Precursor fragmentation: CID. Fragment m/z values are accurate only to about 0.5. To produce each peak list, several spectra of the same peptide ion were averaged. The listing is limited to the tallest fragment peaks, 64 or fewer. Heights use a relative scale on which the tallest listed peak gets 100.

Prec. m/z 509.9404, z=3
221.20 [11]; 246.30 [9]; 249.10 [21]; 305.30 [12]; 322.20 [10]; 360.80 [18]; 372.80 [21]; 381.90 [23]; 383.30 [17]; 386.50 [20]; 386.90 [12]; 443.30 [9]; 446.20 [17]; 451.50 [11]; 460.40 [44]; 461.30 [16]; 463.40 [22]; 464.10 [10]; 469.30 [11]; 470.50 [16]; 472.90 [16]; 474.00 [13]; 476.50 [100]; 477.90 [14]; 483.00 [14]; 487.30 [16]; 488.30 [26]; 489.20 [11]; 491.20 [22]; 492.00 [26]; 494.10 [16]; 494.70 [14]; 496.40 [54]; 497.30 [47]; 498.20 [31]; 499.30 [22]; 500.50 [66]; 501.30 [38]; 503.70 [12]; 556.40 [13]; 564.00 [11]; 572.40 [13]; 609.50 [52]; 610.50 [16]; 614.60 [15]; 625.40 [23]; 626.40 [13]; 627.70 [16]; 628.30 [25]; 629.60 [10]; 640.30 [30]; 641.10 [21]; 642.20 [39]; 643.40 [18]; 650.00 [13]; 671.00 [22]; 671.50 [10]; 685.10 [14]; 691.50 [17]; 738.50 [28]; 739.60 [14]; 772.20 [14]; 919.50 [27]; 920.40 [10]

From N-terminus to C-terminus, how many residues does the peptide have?
13 residues in total.

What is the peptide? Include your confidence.
E(pyro)HHLGSFEIIHVK
Posterior probability: 99%

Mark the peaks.
- y4, 496.40
- y5, 609.50
- b8++, 460.40
- b11++, 642.20
- y11++, 640.30
- y6, 738.50
- b8, 919.50
- b6-H2O, 625.40
- b2, 249.10
- y3, 383.30
- b12++, 691.50
- y5 M+1, 610.50
- y6 M+1, 739.60
- b5, 556.40
- b7-H2O++, 386.90
- a2, 221.20
- b8 M+1, 920.40
- b6++, 322.20
- y7++, 443.30
- y2, 246.30

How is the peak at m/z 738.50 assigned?
At m/z 738.50: y6, corresponding to the last 6 residues (EIIHVK), charge 1+.

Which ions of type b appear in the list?
b2, b5, b6, b8, b11 and b12.

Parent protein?
Small ribosomal subunit protein eS4B (rps402, Q9USW5), residues 199 to 211; number of other genes with the same peptide: 2.